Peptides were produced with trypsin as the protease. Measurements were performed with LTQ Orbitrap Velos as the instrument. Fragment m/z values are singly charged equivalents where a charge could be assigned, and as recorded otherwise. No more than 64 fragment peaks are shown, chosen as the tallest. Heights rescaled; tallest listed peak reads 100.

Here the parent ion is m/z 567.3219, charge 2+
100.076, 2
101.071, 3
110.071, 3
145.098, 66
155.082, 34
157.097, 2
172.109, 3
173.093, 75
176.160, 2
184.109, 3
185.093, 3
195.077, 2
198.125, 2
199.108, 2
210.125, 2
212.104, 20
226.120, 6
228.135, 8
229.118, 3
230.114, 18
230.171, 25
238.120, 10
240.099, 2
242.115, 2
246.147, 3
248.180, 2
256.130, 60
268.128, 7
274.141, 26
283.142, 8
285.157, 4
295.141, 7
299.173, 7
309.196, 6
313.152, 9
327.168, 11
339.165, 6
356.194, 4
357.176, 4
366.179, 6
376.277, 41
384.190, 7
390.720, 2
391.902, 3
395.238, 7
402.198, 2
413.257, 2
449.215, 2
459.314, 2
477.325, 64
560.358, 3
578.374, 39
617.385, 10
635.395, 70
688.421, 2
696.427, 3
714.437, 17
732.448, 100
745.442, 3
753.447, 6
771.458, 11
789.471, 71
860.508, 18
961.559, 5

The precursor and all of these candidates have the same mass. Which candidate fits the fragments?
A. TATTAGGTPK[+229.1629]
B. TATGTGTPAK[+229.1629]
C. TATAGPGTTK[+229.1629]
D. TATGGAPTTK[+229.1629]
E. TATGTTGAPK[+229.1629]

Choice C, TATAGPGTTK[+229.1629]. Per candidate, the matched b and y ions number 6 for A, 5 for B, 12 for C, 7 for D and 5 for E.

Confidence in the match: secure
Marked peaks: {"376.28": "y1", "477.33": "y2", "578.37": "y3", "635.40": "y4", "732.45": "y5", "789.47": "y6", "395.24": "y6++", "860.51": "y7", "961.56": "y8", "173.09": "b2", "274.14": "b3", "402.20": "b5", "459.31": "y2-H2O", "560.36": "y3-H2O", "617.39": "y4-H2O", "714.44": "y5-H2O", "771.46": "y6-H2O", "155.08": "b2-H2O", "256.13": "b3-H2O", "327.17": "b4-H2O", "384.19": "b5-H2O", "145.10": "a2", "246.15": "a3", "212.10": "internal GPG", "226.12": "internal AGP", "230.11": "internal TAG", "283.14": "internal AGPG", "313.15": "internal GPGT", "357.18": "internal PGTT", "230.17": "intact tag"}